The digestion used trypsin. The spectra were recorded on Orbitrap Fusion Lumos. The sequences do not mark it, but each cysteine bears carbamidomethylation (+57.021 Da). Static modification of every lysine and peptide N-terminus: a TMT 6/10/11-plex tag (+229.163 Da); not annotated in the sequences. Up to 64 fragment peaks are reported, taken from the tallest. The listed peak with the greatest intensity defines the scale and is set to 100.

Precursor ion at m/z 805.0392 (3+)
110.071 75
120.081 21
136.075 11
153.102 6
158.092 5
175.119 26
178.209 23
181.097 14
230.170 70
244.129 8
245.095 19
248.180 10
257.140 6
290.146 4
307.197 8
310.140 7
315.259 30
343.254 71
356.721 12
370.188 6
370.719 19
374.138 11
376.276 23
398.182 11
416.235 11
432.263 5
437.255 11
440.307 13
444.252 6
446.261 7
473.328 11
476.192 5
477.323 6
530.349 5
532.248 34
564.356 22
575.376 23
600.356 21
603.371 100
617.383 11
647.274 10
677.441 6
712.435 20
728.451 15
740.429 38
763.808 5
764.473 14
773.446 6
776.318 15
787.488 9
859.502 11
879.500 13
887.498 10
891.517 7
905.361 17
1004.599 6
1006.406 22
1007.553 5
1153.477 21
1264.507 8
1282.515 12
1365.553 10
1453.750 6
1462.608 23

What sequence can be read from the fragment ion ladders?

The precursor ion at m/z 805.0392 carries charge 3+, so its neutral mass is 2412.096 Da.

y-ion ladder, read starting at the C-terminus, from H2O plus a proton (19.018):
y1 175.119: +156.101 = R
y2 290.146: +115.027 = D
y4 532.248: +242.102 = maybe N + Q; order not shown
y5 647.274: +115.026 = D
y6 776.318: +129.044 = E
y7 905.361: +129.043 = E
y8 1006.406: +101.045 = T
y9 1153.477: +147.071 = F
y10 1282.515: +129.038 = E
Beyond the last y ion, up to the whole peptide (MH+): 1130.59 = an open gap

The b series is read from the N-terminus and starts from a proton (1.007):
b1 343.254: +342.247 = L/I with the terminal +229.16
b2 440.307: +97.053 = P
b3 603.371: +163.064 = Y
b4 740.429: +137.058 = H
b5 887.498: +147.069 = F

Given the precursor mass, the b ion at 887.498 and the y ion at 1282.515 break bonds that are 244.10 apart: maybe M(+15.99) + P; order not shown

Partial sequence: LPYHF[244.10 Da]EFTEED[242.102 Da]DR. I and L are not distinguished.

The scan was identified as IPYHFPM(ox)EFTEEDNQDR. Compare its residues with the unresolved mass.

Gap 244.10 -> PM(ox) (244.088)
Gap 242.102 -> NQ (242.102)
The whole peptide comes to 2412.090 Da, against 2412.096 measured.

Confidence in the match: 0.99
Fragment ions:
175.119 → y1
290.146 → y2
532.248 → y4
647.274 → y5
776.318 → y6
905.361 → y7
1006.406 → y8
1153.477 → y9
1282.515 → y10
763.808 → y12^2
343.254 → b1
440.307 → b2
603.371 → b3
740.429 → b4
370.719 → b4^2
887.498 → b5
444.252 → b5^2
158.092 → y1-NH3
1264.507 → y10-H2O
1365.553 → y11-CH4SO
1462.608 → y12-CH4SO
315.259 → a1
575.376 → a3
712.435 → a4
859.502 → a5
245.095 → int(PM(ox))
374.138 → int(PM(ox)E)
398.182 → int(PYH)
110.071 → imm. H
120.081 → imm. F
136.075 → imm. Y
230.170 → tag ion